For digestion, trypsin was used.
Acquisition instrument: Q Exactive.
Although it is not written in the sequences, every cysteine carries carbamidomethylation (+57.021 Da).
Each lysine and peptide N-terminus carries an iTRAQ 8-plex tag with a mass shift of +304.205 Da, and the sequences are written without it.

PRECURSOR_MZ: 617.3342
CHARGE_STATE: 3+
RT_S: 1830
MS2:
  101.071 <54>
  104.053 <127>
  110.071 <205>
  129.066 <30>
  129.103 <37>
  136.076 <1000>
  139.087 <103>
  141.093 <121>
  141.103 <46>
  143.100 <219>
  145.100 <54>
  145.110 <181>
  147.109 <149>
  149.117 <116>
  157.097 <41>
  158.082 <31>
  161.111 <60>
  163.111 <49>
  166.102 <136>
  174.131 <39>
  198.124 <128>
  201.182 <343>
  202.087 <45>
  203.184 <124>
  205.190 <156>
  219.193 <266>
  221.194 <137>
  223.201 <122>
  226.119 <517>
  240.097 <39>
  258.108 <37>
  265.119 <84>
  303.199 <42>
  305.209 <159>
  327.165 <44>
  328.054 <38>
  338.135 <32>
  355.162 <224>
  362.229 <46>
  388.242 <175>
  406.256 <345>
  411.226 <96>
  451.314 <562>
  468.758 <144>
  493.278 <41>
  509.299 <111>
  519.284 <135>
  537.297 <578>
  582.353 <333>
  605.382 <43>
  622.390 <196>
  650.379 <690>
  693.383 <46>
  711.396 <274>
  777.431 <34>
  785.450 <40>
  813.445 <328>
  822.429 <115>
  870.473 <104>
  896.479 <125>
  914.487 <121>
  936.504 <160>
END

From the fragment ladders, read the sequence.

With a charge of 3+, the precursor at m/z 617.3342 amounts to 1848.981 Da as a neutral molecule.

y-ion ladder, read starting at the C-terminus, from H2O plus a proton (19.018):
y1 451.314: +432.296 = K(+304.21)
y2 582.353: +131.039 = M
y3 711.396: +129.043 = E
y5 936.504: +225.108 = perhaps P + Q (order unknown)
From the final y ion to the whole peptide (MH+): 913.48 = residues not identified by this step

Beginning at a proton (1.007), read the b ions from the N-terminus:
b1 406.256: +405.249 = T with the terminal +304.21
b2 537.297: +131.041 = M
b3 650.379: +113.082 = L/I
b4 813.445: +163.066 = Y
b5 914.487: +101.042 = T

Combined: TMLYT[225.108 Da]EMK. These steps give only the mass of each gap. I and L are not distinguished.

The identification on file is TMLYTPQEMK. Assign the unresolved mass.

PQ weighs 225.111, for the gap of 225.108.
The whole peptide comes to 1848.994 Da, against 1848.981 measured.

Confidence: 99%
Peak labels:
101.071	Imm-Q
104.053	Imm-M
136.076	Imm-Y
226.119	int. PQ
240.097	int. QE-H2O
258.108	int. QE
305.209	whole tag
327.165	int. TPQ
406.256	b1
411.226	y4-H2O^2+
451.314	y1
468.758	y5^2+
509.299	a2
519.284	y6^2+
537.297	b2
582.353	y2
622.390	a3
650.379	b3
693.383	y3-H2O
711.396	y3
785.450	a4
813.445	b4
822.429	y4-NH3
896.479	b5-H2O
914.487	b5
936.504	y5